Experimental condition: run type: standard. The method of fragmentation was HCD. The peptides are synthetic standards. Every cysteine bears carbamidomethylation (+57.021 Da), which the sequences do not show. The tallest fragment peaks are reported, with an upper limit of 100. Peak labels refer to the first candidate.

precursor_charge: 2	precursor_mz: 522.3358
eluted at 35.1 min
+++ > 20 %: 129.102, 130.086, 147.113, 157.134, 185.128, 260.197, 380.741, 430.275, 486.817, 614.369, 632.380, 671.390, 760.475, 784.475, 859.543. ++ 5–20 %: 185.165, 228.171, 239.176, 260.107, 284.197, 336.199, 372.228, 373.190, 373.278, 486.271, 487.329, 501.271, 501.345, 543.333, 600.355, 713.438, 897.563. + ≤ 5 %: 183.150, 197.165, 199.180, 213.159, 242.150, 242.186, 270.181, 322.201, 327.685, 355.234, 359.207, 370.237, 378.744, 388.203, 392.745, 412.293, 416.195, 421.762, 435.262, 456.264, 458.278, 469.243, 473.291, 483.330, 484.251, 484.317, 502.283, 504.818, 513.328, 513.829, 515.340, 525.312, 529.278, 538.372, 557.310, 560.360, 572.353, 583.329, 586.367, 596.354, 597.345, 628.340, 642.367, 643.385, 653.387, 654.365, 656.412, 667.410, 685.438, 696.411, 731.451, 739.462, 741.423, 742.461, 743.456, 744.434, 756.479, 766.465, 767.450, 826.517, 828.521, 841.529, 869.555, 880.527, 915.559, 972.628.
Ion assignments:
  760.475 y6
  859.543 y7
  157.134 a2
  185.128 b2
  632.380 y5
  129.102 y1-H2O
  430.275 y7²⁺
  147.113 y1
  784.475 b7
  671.390 b6
  486.817 y8²⁺
  130.086 y1-NH3
  260.197 y2
  380.741 y6²⁺
  373.190 MQL internal
  228.171 VK internal
  284.197 b3
  897.563 b8
  373.278 y3
  543.333 b5
  486.271 MQLL internal
  185.165 LV-CO internal
  260.107 MQ internal
  372.228 y6-NH3²⁺
  336.199 b6²⁺
  756.479 a7
  355.234 QLL internal
  743.456 y6-NH3
  483.330 y4-H2O
  972.628 y8
  242.186 y2-H2O
  767.450 b7-NH3
  388.203 KMQ internal
  484.317 y4-NH3
  213.159 LV internal
  421.762 y7-NH3²⁺
  242.150 QL internal
  412.293 b4
  766.465 b7-H2O
  513.328 prec-H2O²⁺
  392.745 b7²⁺
  654.365 b6-NH3
  880.527 b8-NH3
  515.340 a5
  327.685 b6-NH3²⁺
Top hit: ALVKMQLLK
Posterior probability: 99%
Calculated monoisotopic mass: 1042.6573 Da; Matched intensity: 84%; Order taken from the database: none